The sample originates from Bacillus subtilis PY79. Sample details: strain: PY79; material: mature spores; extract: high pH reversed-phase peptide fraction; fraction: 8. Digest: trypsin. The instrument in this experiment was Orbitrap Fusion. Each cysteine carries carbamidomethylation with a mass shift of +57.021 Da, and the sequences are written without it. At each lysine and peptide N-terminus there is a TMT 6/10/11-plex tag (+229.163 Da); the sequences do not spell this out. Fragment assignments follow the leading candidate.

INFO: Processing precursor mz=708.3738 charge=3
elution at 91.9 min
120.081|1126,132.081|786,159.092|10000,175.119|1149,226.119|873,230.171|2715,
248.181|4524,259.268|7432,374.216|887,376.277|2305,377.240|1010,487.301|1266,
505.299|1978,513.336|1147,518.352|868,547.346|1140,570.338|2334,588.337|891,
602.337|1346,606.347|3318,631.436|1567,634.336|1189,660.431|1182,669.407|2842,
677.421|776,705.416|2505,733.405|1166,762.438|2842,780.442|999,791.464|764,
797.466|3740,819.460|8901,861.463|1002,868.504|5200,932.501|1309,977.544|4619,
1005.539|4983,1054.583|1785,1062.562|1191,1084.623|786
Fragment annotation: 120.08 [imm. F] | 159.09 [imm. W] | 175.12 [y1] | 230.17 [intact tag] | 374.22 [y3] | 377.24 [b1] | 487.30 [y4] | 505.30 [b2] | 570.34 [y5-CH4SO] | 588.34 [b3-H2O] | 606.35 [b3] | 634.34 [y5] | 669.41 [y6-CH4SO] | 677.42 [a4] | 705.42 [b4] | 733.41 [y6] | 762.44 [b5] | 791.46 [a6] | 797.47 [y7-CH4SO] | 819.46 [b6] | 861.46 [y7] | 868.50 [y8-CH4SO] | 932.50 [y8] | 977.54 [a7] | 1005.54 [b7] | 1054.58 [y9-CH4SO]
Leading candidate: FQTVGGWWAQVM(ox)LAQR [very high, 99%]
Mods: oxidation on M12
Chemical formula: C95[13C]4H148N25[15N]O24S
Calculated mass: 2122.0985 Da
Error: +0.5 ppm
Share of listed intensity explained: 73%
Protein match: Putative aminopeptidase YsdC (ysdC, P94521)
Location: 87-102
Observed mass: 2122.100 Da